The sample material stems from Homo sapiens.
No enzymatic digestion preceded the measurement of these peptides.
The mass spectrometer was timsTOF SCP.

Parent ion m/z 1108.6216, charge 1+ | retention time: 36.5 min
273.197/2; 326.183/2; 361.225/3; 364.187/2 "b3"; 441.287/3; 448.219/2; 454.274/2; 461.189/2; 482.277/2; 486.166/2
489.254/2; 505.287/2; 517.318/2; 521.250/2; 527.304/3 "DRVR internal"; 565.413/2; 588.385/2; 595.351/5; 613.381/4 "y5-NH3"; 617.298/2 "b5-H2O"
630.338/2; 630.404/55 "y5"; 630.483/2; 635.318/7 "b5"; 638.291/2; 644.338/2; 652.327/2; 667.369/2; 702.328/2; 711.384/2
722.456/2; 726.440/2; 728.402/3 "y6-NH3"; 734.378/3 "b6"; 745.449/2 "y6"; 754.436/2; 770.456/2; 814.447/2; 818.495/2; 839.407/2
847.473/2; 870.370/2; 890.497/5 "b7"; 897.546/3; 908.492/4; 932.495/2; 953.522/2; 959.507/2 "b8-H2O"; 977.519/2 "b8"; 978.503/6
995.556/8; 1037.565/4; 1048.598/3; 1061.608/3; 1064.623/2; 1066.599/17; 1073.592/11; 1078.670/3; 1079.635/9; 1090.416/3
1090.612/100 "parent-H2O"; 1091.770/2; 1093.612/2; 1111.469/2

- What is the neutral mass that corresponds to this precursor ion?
  The neutral mass is 1107.614 Da, from (m/z − 1.00728) × 1.

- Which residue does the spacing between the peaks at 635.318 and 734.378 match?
  A difference of 99.060 is observed; it matches valine (V), residue mass 99.068.

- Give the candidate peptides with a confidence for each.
    SYLDRVRSL, 0.99

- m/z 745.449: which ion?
  The peak at m/z 745.449 is y6: the last 6 residues (DRVRSL), charge 1+.